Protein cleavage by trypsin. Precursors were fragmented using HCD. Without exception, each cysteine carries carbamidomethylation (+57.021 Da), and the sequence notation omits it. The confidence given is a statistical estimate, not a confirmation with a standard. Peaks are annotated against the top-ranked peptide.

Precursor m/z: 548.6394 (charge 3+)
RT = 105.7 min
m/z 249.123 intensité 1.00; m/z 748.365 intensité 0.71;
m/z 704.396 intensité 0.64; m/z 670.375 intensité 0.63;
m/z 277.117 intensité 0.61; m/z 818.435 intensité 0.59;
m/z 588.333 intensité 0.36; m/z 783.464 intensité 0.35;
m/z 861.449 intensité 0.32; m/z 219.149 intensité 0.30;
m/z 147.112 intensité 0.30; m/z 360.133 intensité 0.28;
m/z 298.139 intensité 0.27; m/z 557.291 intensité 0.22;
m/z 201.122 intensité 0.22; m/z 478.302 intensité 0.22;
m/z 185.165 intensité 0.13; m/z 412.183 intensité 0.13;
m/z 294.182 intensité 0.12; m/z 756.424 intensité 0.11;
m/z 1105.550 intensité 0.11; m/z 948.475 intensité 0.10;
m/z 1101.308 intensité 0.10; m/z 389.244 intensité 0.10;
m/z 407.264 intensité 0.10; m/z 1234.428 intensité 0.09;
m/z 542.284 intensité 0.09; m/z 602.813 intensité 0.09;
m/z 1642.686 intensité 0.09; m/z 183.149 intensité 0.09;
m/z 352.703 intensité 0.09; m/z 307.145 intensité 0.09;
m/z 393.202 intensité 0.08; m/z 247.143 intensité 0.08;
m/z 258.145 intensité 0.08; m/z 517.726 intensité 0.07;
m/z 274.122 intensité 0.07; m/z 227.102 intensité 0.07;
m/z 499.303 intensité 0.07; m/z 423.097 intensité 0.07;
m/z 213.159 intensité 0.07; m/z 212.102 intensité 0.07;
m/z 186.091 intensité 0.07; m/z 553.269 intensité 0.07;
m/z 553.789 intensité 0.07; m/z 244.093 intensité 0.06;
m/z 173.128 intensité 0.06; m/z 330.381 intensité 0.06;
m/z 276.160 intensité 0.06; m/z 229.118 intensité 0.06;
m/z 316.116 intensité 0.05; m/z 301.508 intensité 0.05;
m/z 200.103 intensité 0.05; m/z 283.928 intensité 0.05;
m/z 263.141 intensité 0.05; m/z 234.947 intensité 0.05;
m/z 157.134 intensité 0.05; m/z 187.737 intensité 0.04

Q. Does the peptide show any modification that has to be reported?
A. No modifications to list.

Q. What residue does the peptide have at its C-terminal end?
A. Lysine [K].

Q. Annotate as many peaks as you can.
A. 147.112 is y1+ | 389.244 is y3+ | 588.333 is y5+ | 748.365 is y6+ | 861.449 is y7+ | 557.291 is b5+ | 670.375 is b6+ | 783.464 is b7+ | 258.145 is y2-H2O+ | 316.116 is internal DEA | 360.133 is internal CAQ

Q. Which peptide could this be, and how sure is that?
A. KLDEALLLCAQLEK
P(correct): 99%
Alternative assignments: none
Probably mixed in: FENPEALFK (2+, m/z 547.78): 277.117 is b2+ | 294.182 is y2+ | 407.264 is y3+ | 478.302 is y4+ | 704.396 is y6+ | 818.435 is y7+